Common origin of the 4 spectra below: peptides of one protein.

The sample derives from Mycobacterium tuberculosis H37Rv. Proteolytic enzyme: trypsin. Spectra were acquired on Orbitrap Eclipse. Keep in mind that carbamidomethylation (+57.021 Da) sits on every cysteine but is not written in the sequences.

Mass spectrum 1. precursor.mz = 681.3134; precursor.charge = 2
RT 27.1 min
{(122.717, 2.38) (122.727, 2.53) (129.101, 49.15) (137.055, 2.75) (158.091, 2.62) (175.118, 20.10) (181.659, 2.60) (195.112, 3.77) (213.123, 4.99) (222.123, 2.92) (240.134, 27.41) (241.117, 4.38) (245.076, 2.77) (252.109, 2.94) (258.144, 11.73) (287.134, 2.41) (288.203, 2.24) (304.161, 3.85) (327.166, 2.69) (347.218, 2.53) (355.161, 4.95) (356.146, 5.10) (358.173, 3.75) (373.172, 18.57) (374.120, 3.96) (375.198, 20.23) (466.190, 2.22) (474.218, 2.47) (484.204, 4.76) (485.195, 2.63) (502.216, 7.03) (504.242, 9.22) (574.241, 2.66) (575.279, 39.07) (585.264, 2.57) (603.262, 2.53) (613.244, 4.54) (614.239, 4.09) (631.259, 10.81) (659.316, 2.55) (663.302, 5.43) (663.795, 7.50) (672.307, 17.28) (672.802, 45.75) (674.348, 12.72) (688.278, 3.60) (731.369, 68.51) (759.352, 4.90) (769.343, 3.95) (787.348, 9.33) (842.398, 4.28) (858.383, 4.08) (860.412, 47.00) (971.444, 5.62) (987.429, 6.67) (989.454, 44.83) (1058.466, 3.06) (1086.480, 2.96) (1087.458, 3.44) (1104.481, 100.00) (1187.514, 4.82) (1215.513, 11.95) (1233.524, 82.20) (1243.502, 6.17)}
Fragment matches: 175.118 [y1] | 304.161 [y2] | 375.198 [y3] | 504.242 [y4] | 575.279 [y5] | 674.348 [y6] | 731.369 [y7] | 860.412 [y8] | 989.454 [y9] | 1104.481 [y10] | 1233.524 [y11] | 258.144 [b2] | 373.172 [b3] | 502.216 [b4] | 631.259 [b5] | 688.278 [b6] | 787.348 [b7] | 858.383 [b8] | 987.429 [b9] | 1058.466 [b10] | 1187.514 [b11] | 158.091 [y1-17] | 287.134 [y2-17] | 358.173 [y3-17] | 842.398 [y8-18] | 971.444 [y9-18] | 1086.480 [y10-18] | 1087.458 [y10-17] | 1215.513 [y11-18] | 240.134 [b2-18] | 241.117 [b2-17] | 355.161 [b3-18] | 356.146 [b3-17] | 484.204 [b4-18] | 613.244 [b5-18] | 769.343 [b7-18] | 474.218 [a4] | 603.262 [a5] | 759.352 [a7] | 672.307 [precursor-18(2+)] | 672.802 [precursor-17(2+)] | 245.076 [internal ED] | 374.120 [internal EDE]
Candidate: KEDEEGVAEAER
P(correct): 99%

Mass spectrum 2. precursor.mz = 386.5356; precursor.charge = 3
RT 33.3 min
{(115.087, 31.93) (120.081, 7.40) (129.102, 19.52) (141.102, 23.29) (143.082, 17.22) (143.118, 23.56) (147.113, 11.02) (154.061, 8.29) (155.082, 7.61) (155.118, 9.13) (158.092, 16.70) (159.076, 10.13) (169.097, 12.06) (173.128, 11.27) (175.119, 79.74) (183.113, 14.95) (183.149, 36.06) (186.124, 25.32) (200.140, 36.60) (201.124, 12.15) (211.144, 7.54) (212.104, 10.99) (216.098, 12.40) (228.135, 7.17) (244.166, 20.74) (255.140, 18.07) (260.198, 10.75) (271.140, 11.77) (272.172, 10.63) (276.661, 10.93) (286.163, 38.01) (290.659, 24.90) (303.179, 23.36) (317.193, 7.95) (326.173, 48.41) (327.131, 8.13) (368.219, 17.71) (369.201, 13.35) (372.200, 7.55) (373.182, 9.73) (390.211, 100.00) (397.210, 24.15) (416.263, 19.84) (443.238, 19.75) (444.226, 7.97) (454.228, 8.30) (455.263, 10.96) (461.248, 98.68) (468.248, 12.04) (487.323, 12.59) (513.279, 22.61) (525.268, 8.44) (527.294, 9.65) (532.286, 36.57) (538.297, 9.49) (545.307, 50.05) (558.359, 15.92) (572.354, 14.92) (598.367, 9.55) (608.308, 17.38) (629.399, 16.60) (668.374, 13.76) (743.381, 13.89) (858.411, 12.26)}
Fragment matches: 175.119 [y1] | 303.179 [y2] | 390.211 [y3] | 461.248 [y4] | 532.286 [y5] | 169.097 [b2] | 397.210 [b4] | 468.248 [b5] | 525.268 [b6] | 158.092 [y1-17] | 372.200 [y3-18] | 373.182 [y3-17] | 443.238 [y4-18] | 444.226 [y4-17] | 743.381 [y8-18] | 858.411 [y9-18] | 608.308 [b7-18] | 141.102 [a2] | 115.087 [internal AA-28] | 143.082 [internal AA] | 159.076 [internal GT] | 183.149 [internal PI-28] | 211.144 [internal PI] | 216.098 [internal SQ] | 326.173 [internal PID] | 454.228 [internal PIDAG]
Candidate: APIDAGTAASQR
P(correct): 99%

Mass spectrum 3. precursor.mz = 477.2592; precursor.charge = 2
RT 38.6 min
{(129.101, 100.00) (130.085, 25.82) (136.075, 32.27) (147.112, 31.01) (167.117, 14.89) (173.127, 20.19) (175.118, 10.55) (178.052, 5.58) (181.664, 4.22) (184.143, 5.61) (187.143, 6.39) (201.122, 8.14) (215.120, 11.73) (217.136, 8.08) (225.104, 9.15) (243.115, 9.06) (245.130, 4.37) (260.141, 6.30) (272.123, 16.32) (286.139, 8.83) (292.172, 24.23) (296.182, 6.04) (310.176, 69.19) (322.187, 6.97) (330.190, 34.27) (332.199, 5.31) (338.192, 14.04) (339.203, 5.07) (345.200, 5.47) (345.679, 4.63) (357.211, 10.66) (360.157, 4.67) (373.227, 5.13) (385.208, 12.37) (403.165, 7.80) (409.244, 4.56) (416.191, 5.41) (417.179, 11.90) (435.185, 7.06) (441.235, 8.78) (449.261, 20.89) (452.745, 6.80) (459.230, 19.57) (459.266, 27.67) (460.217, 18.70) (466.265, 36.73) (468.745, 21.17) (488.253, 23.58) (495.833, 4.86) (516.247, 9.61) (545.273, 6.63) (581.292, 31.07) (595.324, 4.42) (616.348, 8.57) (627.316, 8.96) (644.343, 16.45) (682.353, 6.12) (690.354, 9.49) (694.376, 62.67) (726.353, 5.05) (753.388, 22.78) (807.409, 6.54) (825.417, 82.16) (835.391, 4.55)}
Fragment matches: 147.112 [y1] | 310.176 [y2] | 409.244 [y3] | 466.265 [y4] | 581.292 [y5] | 694.376 [y6] | 825.417 [y7] | 260.141 [b2] | 373.227 [b3] | 488.253 [b4] | 545.273 [b5] | 644.343 [b6] | 807.409 [b7] | 129.101 [y1-18] | 130.085 [y1-17] | 243.115 [b2-17] | 627.316 [b6-17] | 616.348 [a6] | 468.745 [precursor-17(2+)] | 217.136 [internal MI-28] | 245.130 [internal MI] | 272.123 [internal DGV] | 286.139 [internal IDG] | 360.157 [internal MID] | 385.208 [internal IDGV] | 417.179 [internal MIDG] | 435.185 [internal DGVY] | 136.075 [imm Y]
Candidate: KMIDGVYK
P(correct): 99%

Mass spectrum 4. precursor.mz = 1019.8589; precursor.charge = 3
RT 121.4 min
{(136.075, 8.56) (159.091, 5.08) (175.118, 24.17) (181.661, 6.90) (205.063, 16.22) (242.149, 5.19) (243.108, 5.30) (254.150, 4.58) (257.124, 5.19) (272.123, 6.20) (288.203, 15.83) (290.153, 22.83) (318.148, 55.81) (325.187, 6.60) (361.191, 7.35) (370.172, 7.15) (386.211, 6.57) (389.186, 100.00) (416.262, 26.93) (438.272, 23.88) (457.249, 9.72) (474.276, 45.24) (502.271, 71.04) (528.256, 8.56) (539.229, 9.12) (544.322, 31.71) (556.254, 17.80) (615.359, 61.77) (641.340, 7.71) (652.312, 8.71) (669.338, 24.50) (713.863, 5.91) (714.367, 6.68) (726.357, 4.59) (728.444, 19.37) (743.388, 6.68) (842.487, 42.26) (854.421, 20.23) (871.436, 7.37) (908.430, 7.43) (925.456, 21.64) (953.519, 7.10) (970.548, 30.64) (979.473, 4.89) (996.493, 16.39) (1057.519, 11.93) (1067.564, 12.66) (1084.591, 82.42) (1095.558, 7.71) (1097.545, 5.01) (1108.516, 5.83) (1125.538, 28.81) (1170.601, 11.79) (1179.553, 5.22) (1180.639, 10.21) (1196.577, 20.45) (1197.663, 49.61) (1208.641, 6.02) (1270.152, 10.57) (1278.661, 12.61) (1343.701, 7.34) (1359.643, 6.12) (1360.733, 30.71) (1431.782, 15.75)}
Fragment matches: 175.118 [y1] | 288.203 [y2] | 416.262 [y3] | 544.322 [y4] | 615.359 [y5] | 728.444 [y6] | 842.487 [y7] | 970.548 [y8] | 1084.591 [y9] | 1197.663 [y10] | 1360.733 [y11] | 1431.782 [y12] | 1278.661 [y23(2+)] | 205.063 [b2] | 318.148 [b3] | 389.186 [b4] | 502.271 [b5] | 871.436 [b9] | 1057.519 [b10] | 1170.601 [b11] | 953.519 [y8-17] | 1067.564 [y9-17] | 1180.639 [y10-17] | 1343.701 [y11-17] | 1270.152 [y23-17(2+)] | 254.150 [b3-64] | 325.187 [b4-64] | 438.272 [b5-64] | 854.421 [b9-17] | 290.153 [a3] | 361.191 [a4] | 474.276 [a5] | 242.149 [internal QL] | 243.108 [internal NQ] | 257.124 [internal QQ] | 272.123 [internal AAE] | 370.172 [internal PGTN] | 556.254 [internal PGTNW] | 669.338 [internal PGTNWI] | 136.075 [imm Y] | 159.091 [imm W]
Candidate: M[Oxidation]GLAIPGTNWIGQAAEAYLNQNIAQQLR
P(correct): 99%

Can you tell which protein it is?
ESX-1 secretion-associated protein EspE (espE, P9WJD3).

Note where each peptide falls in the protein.
MGLAIPGTNWIGQAAEAYLNQNIAQQLR (47-74), KMIDGVYK (108-115), KEDEEGVAEAER (372-383), APIDAGTAASQR (384-395).

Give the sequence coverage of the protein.
60/402 residues (15%).